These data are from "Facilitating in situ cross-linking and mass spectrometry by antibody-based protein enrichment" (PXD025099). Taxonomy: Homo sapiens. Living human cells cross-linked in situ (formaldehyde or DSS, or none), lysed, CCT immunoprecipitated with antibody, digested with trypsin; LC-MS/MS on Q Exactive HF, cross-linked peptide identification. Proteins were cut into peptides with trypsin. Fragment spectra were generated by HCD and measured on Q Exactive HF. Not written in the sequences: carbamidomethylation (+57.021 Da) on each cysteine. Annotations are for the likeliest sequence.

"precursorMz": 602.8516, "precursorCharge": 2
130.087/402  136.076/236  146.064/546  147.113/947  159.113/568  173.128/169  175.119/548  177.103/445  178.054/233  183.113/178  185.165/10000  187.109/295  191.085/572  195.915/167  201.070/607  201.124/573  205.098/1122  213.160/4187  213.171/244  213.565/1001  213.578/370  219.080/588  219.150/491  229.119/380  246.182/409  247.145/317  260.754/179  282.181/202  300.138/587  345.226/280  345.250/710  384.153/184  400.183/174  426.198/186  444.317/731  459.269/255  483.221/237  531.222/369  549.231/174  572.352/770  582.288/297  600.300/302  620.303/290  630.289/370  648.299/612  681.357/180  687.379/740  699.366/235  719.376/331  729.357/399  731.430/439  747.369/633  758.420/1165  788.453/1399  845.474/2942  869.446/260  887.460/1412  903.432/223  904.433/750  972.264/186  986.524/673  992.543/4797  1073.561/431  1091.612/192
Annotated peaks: y(1)-NH3 130.087, y(1) 147.113, int. FG-CO 177.103, a(2) 185.165, int. EV-CO 201.124, int. FG 205.098, b(2) 213.160, int. VF-CO 219.150, int. EV 229.119, y(2) 246.182, int. VF 247.145, y(3) 345.250, y(4) 444.317, y(7) 731.430, y(8) 788.453, y(9) 845.474, y(10) 992.543, y(11) 1091.612
ID: IVFGGGTEVVVK (prob. 99%)
Mods: none | Molecular formula: C56H93N13O16 | Monoisotopic mass: 1203.6863 Da | Mass error: +1.9 ppm | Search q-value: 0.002 | Peptide ends: one end was not made by the enzyme